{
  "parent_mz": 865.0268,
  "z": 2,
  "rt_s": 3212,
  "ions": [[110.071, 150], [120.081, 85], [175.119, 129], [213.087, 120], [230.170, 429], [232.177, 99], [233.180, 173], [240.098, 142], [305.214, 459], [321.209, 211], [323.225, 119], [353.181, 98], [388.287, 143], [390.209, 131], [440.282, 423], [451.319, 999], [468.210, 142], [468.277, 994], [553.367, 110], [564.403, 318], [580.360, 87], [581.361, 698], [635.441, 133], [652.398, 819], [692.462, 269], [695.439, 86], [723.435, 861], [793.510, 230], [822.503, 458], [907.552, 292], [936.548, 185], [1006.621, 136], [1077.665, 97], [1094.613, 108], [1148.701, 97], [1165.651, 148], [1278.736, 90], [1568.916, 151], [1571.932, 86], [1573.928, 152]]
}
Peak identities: 451.319 y1 +K(tmtpro), 564.403 y2 +I, 635.441 y3 +A, 692.462 y4 +G, 793.510 y5 +T, 907.552 y6 +N, 1006.621 y7 +V, 1077.665 y8 +A, 1148.701 y9 +A, 468.277 b1 +(tmtpro)-Y, 581.361 b2 +L, 652.398 b3 +A, 723.435 b4 +A, 822.503 b5 +V, 936.548 b6 +N, 1094.613 b8 +TG, 1165.651 b9 +A, 1278.736 b10 +I, 440.282 a1, 553.367 a2, 695.439 a4, 305.214 whole tag
Suggested sequence: (tmtpro)-YLAAVNTGAIK(tmtpro)
How sure: 99%
Modified residues: a TMTpro tag on the N-terminus and a TMTpro tag on K11
Formula: C67[13C]14H135N15[15N]4O21
Error: -2.3 ppm
Matched intensity: 75%
Species: Homo sapiens
Precursor neutral mass: 1728.039 Da
Order taken from the database: none

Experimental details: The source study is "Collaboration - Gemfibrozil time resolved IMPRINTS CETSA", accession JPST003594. This one is from Homo sapiens. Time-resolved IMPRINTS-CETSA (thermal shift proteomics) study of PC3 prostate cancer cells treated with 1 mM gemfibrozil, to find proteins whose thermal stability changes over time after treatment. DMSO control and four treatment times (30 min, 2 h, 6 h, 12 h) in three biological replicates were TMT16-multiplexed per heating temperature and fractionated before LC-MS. Experimental condition: strain: PC3; fraction: 18. The protease here was trypsin. Spectra were acquired by HCD fragmentation; the instrument was Q Exactive.